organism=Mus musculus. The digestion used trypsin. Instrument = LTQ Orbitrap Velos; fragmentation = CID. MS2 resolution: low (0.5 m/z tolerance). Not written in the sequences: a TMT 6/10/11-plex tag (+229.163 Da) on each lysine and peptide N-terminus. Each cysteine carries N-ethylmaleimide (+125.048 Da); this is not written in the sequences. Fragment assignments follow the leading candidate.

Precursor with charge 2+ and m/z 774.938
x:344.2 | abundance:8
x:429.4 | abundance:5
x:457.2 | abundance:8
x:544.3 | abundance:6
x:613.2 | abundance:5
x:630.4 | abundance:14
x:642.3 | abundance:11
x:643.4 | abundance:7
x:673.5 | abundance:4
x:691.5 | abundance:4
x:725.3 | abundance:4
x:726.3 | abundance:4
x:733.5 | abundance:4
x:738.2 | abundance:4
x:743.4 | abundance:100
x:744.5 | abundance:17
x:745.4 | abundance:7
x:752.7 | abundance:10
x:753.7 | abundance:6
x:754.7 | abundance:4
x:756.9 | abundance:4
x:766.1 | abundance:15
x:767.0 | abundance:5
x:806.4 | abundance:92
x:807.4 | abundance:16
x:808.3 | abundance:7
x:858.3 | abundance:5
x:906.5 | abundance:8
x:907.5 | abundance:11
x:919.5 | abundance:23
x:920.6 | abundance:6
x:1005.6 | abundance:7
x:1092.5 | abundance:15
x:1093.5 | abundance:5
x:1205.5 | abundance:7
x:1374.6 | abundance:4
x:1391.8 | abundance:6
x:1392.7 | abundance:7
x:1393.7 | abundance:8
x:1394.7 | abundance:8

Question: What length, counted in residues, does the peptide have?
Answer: Length: 12 residues.

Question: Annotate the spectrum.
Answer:
- 344.2: b1
- 429.4: a2
- 457.2: b2
- 544.3: b3
- 613.2: y6-NH3
- 630.4: y6
- 691.5: b4
- 725.3: y7-H2O
- 726.3: y7-NH3
- 743.4: y7
- 744.5: y7 iso1
- 766.1: p-H2O++
- 806.4: b5
- 807.4: b5 iso1
- 858.3: y8
- 919.5: b6
- 920.6: b6 iso1
- 1005.6: y9
- 1092.5: y10
- 1093.5: y10 iso1
- 1205.5: y11
- 1374.6: b11

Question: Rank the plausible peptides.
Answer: NLSFDIPTGSLR, probability 0.99

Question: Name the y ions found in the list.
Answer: y6, y7, y8, y9, y10 and y11.

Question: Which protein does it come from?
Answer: Vacuolar protein sorting 13D (Vps13d, B1ART2), residues 1026 to 1037.

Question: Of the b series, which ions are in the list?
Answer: b1, b2, b3, b4, b5, b6 and b11.